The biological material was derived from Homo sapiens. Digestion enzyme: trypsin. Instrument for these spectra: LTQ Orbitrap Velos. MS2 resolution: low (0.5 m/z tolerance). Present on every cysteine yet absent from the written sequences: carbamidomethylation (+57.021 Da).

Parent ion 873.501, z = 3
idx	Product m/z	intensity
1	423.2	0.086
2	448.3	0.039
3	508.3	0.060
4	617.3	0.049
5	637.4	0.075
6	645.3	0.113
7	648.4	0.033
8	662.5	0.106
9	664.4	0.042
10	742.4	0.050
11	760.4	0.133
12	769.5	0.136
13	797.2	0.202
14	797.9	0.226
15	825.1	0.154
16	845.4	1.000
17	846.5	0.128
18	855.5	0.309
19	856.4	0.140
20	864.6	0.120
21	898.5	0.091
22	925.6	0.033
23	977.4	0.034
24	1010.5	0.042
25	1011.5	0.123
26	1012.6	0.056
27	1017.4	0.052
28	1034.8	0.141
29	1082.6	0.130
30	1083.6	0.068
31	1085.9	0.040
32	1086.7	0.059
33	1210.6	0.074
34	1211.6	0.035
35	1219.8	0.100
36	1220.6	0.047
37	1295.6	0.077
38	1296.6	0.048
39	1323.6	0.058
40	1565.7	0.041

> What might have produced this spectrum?
VEGR[Label:13C(6)]PGASLPPLDLQALEK[Label:2H(4)]ELVDR[Label:13C(6)] (very high)

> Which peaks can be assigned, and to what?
[(448.3, "b4"), (508.3, "y4"), (637.4, "y5"), (645.3, "a7"), (648.4, "b13^2+"), (662.5, "y11^2+"), (742.4, "b8-H2O"), (760.4, "b8"), (769.5, "y6"), (825.1, "y14^2+"), (845.4, "a9"), (855.5, "b9-H2O"), (864.6, "y15-H2O^2+"), (898.5, "y7"), (925.6, "b18^2+"), (1011.5, "y8"), (1012.6, "y8 13C"), (1082.6, "y9"), (1083.6, "y9 13C"), (1219.8, "b23^2+"), (1295.6, "b13"), (1296.6, "b13 13C"), (1323.6, "y11")]